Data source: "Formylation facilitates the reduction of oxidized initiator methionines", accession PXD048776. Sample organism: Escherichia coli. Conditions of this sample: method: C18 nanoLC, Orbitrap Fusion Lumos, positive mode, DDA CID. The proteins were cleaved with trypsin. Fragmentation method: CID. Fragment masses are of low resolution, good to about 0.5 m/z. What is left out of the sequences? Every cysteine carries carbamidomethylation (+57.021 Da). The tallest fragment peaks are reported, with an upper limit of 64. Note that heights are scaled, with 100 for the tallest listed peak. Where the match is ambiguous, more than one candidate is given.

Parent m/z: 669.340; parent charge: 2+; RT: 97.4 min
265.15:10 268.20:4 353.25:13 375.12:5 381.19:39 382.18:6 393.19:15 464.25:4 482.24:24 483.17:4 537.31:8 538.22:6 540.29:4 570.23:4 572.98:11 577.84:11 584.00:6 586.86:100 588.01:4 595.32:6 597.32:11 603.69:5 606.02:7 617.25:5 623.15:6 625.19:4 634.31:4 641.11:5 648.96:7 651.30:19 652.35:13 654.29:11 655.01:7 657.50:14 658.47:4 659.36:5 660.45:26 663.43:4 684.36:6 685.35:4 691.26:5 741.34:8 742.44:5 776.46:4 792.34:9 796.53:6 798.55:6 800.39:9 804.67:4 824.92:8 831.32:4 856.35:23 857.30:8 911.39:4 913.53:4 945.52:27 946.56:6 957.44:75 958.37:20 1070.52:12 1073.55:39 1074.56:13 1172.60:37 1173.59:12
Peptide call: GPILTDSGGFQVF [secure, 99%]
Modifications: none
Chemical formula: C62H92N14O19
Matched intensity: 57%
Backbone bonds with an ion: 8 of 12
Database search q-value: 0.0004
Species: Escherichia coli
Precursor neutral mass: 1336.665 Da
Termini: one end was not made by the enzyme
Fragment ions: 265.15 [y(2)], 393.19 [y(3)], 540.29 [y(4)], 654.29 [y(6)], 856.35 [y(8)], 957.44 [y(9)], 1070.52 [y(10)], 268.20 [b(3)], 381.19 [b(4)], 482.24 [b(5)], 684.36 [b(7)], 945.52 [b(10)], 1073.55 [b(11)], 1172.60 [b(12)], 375.12 [y(3)-H2O], 464.25 [b(5)-H2O], 353.25 [a(4)], 597.32 [y(5) or b(6)], 660.45 [precursor-H2O^2+], 382.18 [b(4) isotope], 483.17 [b(5) isotope], 857.30 [y(8) isotope], 946.56 [b(10) isotope], 958.37 [y(9) isotope], 1074.56 [b(11) isotope], 1173.59 [b(12) isotope]